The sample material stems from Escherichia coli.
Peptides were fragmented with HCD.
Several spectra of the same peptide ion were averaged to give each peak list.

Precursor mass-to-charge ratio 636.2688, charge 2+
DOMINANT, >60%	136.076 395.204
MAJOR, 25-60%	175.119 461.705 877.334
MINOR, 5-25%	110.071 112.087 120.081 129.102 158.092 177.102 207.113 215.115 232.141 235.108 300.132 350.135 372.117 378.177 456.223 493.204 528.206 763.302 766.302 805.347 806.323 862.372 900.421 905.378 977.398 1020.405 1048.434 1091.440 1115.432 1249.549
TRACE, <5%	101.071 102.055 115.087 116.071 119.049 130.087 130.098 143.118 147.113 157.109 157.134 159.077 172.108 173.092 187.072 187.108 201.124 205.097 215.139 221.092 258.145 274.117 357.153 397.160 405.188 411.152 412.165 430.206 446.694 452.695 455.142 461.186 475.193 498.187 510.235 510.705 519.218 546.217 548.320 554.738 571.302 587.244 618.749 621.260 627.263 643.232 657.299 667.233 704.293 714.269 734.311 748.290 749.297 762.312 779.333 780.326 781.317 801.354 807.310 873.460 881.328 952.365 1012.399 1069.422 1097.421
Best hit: YADVGSFDYGR and a sodium ion in place of a proton (+21.982 Da), position not fixed by the fragments
How sure: 99%
From protein: Outer membrane porin F (ompF, P02931); Location: 112-122
Fragment assignments: 112.087 = immonium R-NH3, 120.081 = immonium F, 136.076 = immonium Y, 157.109 = y1-H2O+, 158.092 = y1-NH3+, 175.119 = y1+, 207.113 = a2+, 215.115 = y2-NH3+, 221.092 = int. YG, 232.141 = y2+, 235.108 = b2+, 350.135 = int. SFD, 372.117 = b3+, 378.177 = y3-NH3+, 395.204 = y3+, 493.204 = y4-NH3+, 510.235 = y4+, 510.705 = y9-NH3++, 519.218 = y9++, 528.206 = b5+, 554.738 = y10++, 627.263 = parent-H2O++, 657.299 = y5+, 734.311 = a7+, 762.312 = b7+, 801.354 = y7+, 877.334 = b8+, 900.421 = y8+, 1020.405 = y9-NH3+, 1069.422 = a10+, 1091.440 = y10-NH3+, 1097.421 = b10+